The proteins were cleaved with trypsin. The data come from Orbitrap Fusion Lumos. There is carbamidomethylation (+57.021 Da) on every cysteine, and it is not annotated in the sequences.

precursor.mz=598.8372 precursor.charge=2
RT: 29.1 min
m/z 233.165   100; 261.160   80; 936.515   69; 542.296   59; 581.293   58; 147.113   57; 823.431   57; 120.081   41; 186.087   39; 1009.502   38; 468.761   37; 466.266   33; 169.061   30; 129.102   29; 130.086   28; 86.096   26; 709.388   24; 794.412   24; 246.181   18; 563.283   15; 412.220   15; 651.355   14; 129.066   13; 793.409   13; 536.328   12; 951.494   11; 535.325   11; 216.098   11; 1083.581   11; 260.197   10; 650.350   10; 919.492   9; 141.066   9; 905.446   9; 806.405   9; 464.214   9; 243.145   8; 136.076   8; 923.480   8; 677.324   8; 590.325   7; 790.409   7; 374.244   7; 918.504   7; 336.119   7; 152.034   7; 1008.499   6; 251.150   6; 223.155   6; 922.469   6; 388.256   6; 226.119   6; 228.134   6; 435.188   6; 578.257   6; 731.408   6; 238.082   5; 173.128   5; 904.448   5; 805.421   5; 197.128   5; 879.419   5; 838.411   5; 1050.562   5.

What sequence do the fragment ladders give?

The precursor appears at m/z 598.8372 with charge 2+; its neutral mass is 1195.660 Da.

The y ladder begins at 19.018 (water plus a proton) and is read from the C-terminus:
y1 147.113: +128.095 = K
y2 246.181: +99.068 = V
y4 466.266: +220.085 = a gap that may be G + Y (this step gives no order)
y5 581.293: +115.027 = D
y6 709.388: +128.095 = K
y7 823.431: +114.043 = N
y8 936.515: +113.084 = L/I
y9 1083.581: +147.066 = F
What remains between the final y ion and the whole peptide (MH+)? 113.09 = L/I

Reading from the N-terminal end, the b series starts at a proton (1.007):
b2 261.160: +260.153 = a gap that may be F + L/I (this step gives no order)
b3 374.244: +113.084 = L/I
b? 731.408: +357.164 = a gap, not read here
b? 951.494: +220.086 = a gap that may be G + Y (this step gives no order)
b? 1050.562: +99.068 = V
Remainder from the last b ion to MH+ minus water: 128.09 = K

These singly charged ions give only part of the sequence: LFLNKD{220.086}VK. Leu and Ile weigh the same, so both are written L.

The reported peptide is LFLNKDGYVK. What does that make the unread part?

The gap of 220.086 is GY, calculated 220.085.
Calculated mass 1195.660 Da; observed 1195.660 Da.

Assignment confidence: near certain
Labelled peaks:
- 86.096: Imm-L/I
- 120.081: Imm-F
- 129.102: y1-H2O
- 130.086: y1-NH3
- 136.076: Imm-Y
- 147.113: y1
- 228.134: internal LN
- 233.165: a2
- 243.145: internal NK
- 246.181: y2
- 261.160: b2
- 336.119: internal DGY
- 374.244: b3
- 412.220: y7++
- 435.188: internal DGYV
- 464.214: internal KDGY
- 466.266: y4
- 468.761: y8++
- 542.296: y9++
- 563.283: y5-H2O
- 581.293: y5
- 590.325: p-NH3++
- 709.388: y6
- 731.408: b6
- 805.421: y7-H2O
- 806.405: y7-NH3
- 823.431: y7
- 918.504: y8-H2O
- 919.492: y8-NH3
- 936.515: y8
- 951.494: b8
- 1050.562: b9
- 1083.581: y9